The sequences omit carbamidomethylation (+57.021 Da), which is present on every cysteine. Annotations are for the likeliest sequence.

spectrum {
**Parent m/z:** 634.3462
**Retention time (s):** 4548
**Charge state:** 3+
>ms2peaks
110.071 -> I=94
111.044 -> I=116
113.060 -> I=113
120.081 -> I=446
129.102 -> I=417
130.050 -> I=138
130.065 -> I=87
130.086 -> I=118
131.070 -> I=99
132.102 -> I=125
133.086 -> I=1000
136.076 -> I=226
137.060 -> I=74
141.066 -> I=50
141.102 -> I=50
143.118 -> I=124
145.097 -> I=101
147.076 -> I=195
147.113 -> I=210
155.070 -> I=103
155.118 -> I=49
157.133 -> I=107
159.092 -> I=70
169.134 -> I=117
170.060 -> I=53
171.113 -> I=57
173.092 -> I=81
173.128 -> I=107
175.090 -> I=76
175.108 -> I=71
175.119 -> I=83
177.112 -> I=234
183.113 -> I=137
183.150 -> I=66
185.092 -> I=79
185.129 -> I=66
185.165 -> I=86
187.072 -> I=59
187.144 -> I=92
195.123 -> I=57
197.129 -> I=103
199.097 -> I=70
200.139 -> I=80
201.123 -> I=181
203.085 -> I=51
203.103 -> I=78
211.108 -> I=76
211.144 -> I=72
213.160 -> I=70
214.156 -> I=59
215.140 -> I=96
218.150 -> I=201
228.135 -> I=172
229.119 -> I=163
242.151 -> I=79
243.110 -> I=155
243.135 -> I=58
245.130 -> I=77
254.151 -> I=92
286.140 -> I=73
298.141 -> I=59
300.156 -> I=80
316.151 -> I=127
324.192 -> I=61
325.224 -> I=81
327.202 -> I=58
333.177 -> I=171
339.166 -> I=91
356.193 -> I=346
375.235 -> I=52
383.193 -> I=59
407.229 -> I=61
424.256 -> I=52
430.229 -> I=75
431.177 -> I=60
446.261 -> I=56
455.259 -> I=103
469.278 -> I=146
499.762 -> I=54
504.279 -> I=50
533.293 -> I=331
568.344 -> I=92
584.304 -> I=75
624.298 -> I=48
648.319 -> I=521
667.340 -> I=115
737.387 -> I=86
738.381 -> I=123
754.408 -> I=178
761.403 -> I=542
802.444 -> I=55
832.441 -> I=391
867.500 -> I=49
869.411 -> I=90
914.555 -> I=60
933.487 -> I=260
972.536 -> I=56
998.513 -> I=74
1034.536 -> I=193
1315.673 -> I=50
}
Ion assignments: 147.113 (y1), 218.150 (y2), 333.177 (y3), 446.261 (y4), 533.293 (y5), 648.319 (y6), 761.403 (y7), 832.441 (y8), 933.487 (y9), 1034.536 (y10), 667.340 (y13(2+)), 228.135 (b2), 356.193 (b3), 469.278 (b4), 568.344 (b5), 754.408 (b7), 867.500 (b8), 129.102 (y1-H2O), 130.086 (y1-NH3), 201.123 (y2-NH3), 316.151 (y3-NH3), 1315.673 (y13-H2O), 211.108 (b2-NH3), 339.166 (b3-NH3), 737.387 (b7-NH3), 200.139 (a2), 286.140 (int(VEG)), 300.156 (int(EGL)), 431.177 (int(DSLD)), 455.259 (int(NQLV))
Rank 1: INQLVEGLTTALDSLDAK
Conf.: 99%
Monoisotopic mass: 1900.0153 Da
Mass error: +0.8 ppm
Intensity explained: 43%
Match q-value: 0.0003
Precursor neutral mass: 1900.017 Da
Stretches of unproven order: I1-N2, E6-G7

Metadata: Enzyme: trypsin. Mass spectrometer: Orbitrap Exploris 480. Fragmentation method: HCD.